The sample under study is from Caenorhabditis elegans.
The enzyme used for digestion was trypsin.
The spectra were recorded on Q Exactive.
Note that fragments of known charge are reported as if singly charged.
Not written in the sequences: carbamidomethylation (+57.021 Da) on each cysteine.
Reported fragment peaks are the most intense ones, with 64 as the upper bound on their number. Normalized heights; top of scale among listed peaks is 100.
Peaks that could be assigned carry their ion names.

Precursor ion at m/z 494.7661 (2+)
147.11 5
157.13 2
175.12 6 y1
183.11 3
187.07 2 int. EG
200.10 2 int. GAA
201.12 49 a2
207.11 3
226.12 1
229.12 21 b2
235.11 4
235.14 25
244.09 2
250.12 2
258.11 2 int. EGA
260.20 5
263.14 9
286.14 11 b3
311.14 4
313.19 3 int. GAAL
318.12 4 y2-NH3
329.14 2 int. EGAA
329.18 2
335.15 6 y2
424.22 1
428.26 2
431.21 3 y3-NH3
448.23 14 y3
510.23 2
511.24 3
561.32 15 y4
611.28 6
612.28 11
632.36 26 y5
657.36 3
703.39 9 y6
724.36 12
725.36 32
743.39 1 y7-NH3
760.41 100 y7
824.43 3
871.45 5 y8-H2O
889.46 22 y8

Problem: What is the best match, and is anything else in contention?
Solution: VEGAALLCR, 99%